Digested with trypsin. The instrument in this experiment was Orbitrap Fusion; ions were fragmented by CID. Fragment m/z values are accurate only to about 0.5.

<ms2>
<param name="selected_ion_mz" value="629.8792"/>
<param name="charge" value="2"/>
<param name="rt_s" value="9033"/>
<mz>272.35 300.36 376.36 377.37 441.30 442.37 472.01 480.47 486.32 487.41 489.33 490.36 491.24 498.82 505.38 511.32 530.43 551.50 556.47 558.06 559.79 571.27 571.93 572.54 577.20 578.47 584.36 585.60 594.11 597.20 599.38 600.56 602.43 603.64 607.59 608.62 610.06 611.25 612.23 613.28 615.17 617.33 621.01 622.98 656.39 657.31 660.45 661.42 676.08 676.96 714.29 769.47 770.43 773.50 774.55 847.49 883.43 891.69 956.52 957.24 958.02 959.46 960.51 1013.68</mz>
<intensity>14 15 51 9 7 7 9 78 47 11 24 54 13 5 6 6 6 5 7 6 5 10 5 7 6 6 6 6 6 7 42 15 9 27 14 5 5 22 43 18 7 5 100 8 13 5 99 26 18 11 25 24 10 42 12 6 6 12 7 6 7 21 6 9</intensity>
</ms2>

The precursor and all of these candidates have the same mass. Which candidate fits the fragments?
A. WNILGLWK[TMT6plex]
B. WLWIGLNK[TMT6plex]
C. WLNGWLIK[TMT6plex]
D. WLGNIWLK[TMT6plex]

Answer: B

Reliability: 99%
Fragment matches:
ion	m/z
a2+	272.35
y1+	376.36
y1+ 13C	377.37
y6++	480.47
b3+	486.32
b3+ 13C	487.41
y2+	490.36
y2+ 13C	491.24
b4+	599.38
b4+ 13C	600.56
parent-H2O++	621.01
b5+	656.39
b5+ 13C	657.31
y4+	660.45
y4+ 13C	661.42
b6+	769.47
b6+ 13C	770.43
y5+	773.50
y5+ 13C	774.55
b7+	883.43